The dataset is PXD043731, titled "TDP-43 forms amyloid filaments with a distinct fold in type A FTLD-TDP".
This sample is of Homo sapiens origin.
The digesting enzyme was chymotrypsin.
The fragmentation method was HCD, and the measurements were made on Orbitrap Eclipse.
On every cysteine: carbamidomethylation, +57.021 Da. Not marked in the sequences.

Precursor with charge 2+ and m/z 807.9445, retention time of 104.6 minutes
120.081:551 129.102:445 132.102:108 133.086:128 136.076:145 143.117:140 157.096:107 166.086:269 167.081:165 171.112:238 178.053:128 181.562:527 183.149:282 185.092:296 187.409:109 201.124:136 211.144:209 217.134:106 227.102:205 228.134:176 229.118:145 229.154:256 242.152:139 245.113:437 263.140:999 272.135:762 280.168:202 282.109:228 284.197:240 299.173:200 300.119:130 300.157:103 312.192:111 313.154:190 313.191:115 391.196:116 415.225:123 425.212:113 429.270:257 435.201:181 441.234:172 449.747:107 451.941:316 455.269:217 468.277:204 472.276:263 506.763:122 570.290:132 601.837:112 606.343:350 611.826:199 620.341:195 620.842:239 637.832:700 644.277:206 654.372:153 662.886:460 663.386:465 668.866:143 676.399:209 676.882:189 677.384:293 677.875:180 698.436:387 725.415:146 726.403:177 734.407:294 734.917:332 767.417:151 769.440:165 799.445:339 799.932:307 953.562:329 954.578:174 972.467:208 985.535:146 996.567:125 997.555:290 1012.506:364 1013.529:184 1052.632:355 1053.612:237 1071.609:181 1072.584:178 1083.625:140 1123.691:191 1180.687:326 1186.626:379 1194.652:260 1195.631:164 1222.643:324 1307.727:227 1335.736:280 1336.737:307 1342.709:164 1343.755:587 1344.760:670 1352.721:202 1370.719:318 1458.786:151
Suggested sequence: RDYPPLRMPIIPF
Probability: 99%
Calculated mass: 1613.8752 Da | Bond coverage: 8 of 12 | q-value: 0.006 | Protein: Very-long-chain enoyl-CoA reductase (TECR, Q9NZ01) | Species: Homo sapiens | Stretches of unproven order: P5-R7, M8-I10
Annotated peaks: 166.086 -> y1; 263.140 -> y2; 1083.625 -> y9; 1180.687 -> y10; 1343.755 -> y11; 1458.786 -> y12; 272.135 -> b2; 435.201 -> b3; 449.747 -> b7^2; 620.341 -> b10^2; 676.882 -> b11^2; 725.415 -> b12^2; 441.234 -> b7-17^2; 1012.506 -> b8-17; 506.763 -> b8-17^2; 1222.643 -> b10-17; 611.826 -> b10-17^2; 1335.736 -> b11-17; 799.445 -> precursor-17^2; 455.269 -> int. MPII; 120.081 -> imm F; 136.076 -> imm Y; 620.842 -> b10^2 isotope; 677.384 -> b11^2 isotope; 1336.737 -> b11-17 isotope; 1344.760 -> y11 isotope